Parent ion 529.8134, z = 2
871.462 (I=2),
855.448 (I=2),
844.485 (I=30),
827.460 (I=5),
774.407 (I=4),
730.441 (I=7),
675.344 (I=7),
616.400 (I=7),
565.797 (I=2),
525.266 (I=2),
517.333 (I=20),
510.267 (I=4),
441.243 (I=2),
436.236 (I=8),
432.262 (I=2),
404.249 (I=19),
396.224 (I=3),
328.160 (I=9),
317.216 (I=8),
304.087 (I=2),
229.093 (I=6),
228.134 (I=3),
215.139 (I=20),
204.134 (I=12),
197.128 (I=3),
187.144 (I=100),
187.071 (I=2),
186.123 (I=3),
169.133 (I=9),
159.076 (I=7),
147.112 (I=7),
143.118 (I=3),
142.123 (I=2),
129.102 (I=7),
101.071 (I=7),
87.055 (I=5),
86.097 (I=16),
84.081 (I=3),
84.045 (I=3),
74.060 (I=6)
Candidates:
* TLNNVLSLGK | secure, 99%
Monoisotopic mass: 1057.6132 Da
Bonds covered: 8 of 9
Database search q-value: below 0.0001
Observed mass: 1057.612 Da
Order not fixed by the main ion series: T1-L2
Fragment matches: 74.06: a(1), 84.08: Imm-K-NH3, 86.10: Imm-L/I, 87.06: Imm-N, 129.10: y(1)-H2O, 147.11: y(1), 186.12: y(2)-H2O, 187.14: a(2), 197.13: b(2)-H2O, 204.13: y(2), 215.14: b(2), 228.13: internal-LN, 229.09: internal-NN, 317.22: y(3), 328.16: internal-NNV, 404.25: y(4), 441.24: internal-LNNV, 517.33: y(5), 525.27: b(5)-NH3, 616.40: y(6), 730.44: y(7), 827.46: y(8)-NH3, 844.49: y(8)
Probable co-eluting peptide: DAPVQDWVK (2+, m/z 529.27): 187.07: b(2), 432.26: y(3), 675.34: y(5), 774.41: y(6), 871.46: y(7)

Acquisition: The origin of the sample is Maribacter sp. MAR_2009_72. The sample: strain: MAR_2009_72 (DSM 29384); material: cells; medium: HaHa_100V with 0.3 g/L casamino acids; treatment: galactose; dose: 2 g/L; time: harvest at OD600 0.25. Proteins were cut into peptides with trypsin. Acquisition: HCD on Q Exactive HF.